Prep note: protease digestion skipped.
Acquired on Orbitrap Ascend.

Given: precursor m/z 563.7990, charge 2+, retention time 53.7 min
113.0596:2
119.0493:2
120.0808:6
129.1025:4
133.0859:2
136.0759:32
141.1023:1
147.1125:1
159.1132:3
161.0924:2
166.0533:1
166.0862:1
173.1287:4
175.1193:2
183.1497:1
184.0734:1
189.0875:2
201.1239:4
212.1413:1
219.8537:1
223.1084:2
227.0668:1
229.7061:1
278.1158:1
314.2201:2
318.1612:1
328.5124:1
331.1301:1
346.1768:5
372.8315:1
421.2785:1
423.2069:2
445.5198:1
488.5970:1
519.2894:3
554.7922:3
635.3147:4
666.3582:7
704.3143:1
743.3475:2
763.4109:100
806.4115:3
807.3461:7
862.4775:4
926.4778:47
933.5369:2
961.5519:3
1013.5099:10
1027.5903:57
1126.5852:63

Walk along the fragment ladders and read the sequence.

The precursor ion (m/z 563.7990, charge 2+) has a neutral mass of 1125.583 Da.

With water plus a proton (19.018) as the starting point, the y ladder from the C-terminus reads:
y1 147.1125: +128.0947 = K
y ion 519.2894: +372.1769 = a gap consistent with W + W
y ion 666.3582: +147.0688 = F
y ion 763.4109: +97.0527 = P
y ion 926.4778: +163.0669 = Y
y ion 1013.5099: +87.0321 = S
Interval from the last y ion to the full peptide (MH+): 113.08 = L/I

Sequence with mass gaps: LSYPF(372.1769 Da)K. L = Leu or Ile.

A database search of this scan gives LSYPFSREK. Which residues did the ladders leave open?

- SRE: calculated 372.176, observed 372.1769
Whole peptide: calculated 1125.582 Da, measured 1125.583.

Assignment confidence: very high
Fragment matches: imm F at 120.0808; y1-H2O at 129.1025; imm Y at 136.0759; y1 at 147.1125; a2 at 173.1287; b2 at 201.1239; b3-H2O at 346.1768; y4 at 519.2894; precursor-H2O²⁺ at 554.7922; y5 at 666.3582; y6 at 763.4109; y7 at 926.4778; y8 at 1013.5099; precursor at 1126.5852